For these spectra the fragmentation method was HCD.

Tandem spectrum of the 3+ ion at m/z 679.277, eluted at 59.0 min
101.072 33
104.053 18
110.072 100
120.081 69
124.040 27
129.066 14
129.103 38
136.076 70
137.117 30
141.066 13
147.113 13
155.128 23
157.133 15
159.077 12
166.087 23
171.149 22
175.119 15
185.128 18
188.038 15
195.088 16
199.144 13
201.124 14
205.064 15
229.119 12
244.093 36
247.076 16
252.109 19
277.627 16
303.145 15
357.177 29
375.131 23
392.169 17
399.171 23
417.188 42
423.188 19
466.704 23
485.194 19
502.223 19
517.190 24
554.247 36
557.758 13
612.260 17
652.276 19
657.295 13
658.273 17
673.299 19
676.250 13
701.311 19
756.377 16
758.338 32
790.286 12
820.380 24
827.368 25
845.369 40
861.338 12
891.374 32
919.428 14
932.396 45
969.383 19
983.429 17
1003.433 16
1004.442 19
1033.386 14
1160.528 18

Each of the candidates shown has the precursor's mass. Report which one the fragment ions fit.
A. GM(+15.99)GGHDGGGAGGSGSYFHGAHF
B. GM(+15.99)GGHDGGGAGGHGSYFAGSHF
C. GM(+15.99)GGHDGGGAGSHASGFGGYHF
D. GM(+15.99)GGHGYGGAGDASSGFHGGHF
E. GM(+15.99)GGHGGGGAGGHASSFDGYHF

Answer: D

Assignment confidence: confident
Ion assignments: 166.087 = y1; 303.145 = y2; 417.188 = y4; 554.247 = y5; 277.627 = y5^2; 701.311 = y6; 758.338 = y7; 845.369 = y8; 423.188 = y8^2; 932.396 = y9; 466.704 = y9^2; 1003.433 = y10; 502.223 = y10^2; 652.276 = y14^2; 205.064 = b2; 676.250 = b7; 790.286 = b9; 861.338 = b10; 1033.386 = b12; 517.190 = b12^2; 141.066 = b2-CH4SO; 392.169 = b5-CH4SO; 969.383 = b12-CH4SO; 101.072 = int. GA-CO; 129.066 = int. GA; 159.077 = int. AS; 195.088 = int. GH; 244.093 = int. AGD; 252.109 = int. GGH; 104.053 = M immonium; 110.072 = H immonium; 120.081 = F immonium; 136.076 = Y immonium; 1004.442 = y10+i